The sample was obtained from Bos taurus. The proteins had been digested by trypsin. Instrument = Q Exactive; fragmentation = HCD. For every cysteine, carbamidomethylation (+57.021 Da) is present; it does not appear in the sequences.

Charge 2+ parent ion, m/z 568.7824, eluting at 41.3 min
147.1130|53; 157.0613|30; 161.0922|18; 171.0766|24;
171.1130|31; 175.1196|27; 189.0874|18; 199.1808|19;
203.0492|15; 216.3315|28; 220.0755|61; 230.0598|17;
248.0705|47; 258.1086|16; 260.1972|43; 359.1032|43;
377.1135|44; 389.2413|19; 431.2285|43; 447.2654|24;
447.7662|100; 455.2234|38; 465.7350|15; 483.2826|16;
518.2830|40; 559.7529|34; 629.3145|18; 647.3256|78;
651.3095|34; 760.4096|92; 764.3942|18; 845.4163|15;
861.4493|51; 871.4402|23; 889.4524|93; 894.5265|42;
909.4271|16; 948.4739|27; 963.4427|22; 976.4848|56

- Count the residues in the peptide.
  Peptide length = 10 residues.

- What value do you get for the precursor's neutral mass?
  1135.550 Da, which is the difference m/z − 1.00728 multiplied by 2.

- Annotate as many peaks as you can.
  y1 147.1130, a2 161.0922, b2-H2O 171.0766, b2 189.0874, b3-H2O 258.1086, y7^2+ 431.2285, y8-H2O^2+ 465.7350, y5 651.3095, y6 764.3942, y7 861.4493, y8 948.4739

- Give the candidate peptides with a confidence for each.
  TSSPIDQFNK
Probability: 99%